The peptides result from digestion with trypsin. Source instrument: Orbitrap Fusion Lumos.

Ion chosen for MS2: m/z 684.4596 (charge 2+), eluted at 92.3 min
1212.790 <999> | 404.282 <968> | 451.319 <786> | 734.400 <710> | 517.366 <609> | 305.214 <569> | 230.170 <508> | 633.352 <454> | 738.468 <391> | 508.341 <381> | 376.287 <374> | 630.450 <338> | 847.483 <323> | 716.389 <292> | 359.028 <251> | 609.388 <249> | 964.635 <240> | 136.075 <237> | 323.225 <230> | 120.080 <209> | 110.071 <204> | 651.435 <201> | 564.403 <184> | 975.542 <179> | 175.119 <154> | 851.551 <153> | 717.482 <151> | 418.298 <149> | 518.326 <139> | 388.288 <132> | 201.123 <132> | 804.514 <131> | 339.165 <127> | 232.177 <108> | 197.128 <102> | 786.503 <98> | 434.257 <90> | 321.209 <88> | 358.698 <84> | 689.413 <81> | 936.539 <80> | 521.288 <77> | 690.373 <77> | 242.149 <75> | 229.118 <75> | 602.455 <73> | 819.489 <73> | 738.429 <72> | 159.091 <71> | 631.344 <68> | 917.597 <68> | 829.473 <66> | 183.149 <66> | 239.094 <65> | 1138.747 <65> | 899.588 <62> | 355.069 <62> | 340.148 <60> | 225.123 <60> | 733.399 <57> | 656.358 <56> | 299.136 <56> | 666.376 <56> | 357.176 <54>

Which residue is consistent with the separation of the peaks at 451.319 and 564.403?
The peaks are 113.084 apart, matching leucine or isoleucine (L/I) with residue mass 113.084.

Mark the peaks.
y1 +K[+304.2071] (451.32), y2 +L (564.40), y3 +S (651.44), y4 +S (738.47), y5 +I (851.55), y6 +L (964.64), b1 +[+304.2071]-V (404.28), b2 +L (517.37), b3 +I (630.45), b4 +S (717.48), b5 +S (804.51), b6 +L (917.60), b5-H2O (786.50), b6-H2O (899.59), a1 (376.29), a3 (602.46), intact tag (305.21)

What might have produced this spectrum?
[+304.2071]-VLISSLK[+304.2071] 0.90; or [+304.2071]-VLLSSLK[+304.2071] 0.05
Apparently also in the isolation window: [+304.2071]-VNDTIQIDLETGK[+304.2071], charge 3, m/z 685.39; its peaks: y2 (508.34), b2 (518.33), y3 (609.39), b3 (633.35), b4 (734.40), y4 (738.43), b5 (847.48), b6 (975.54)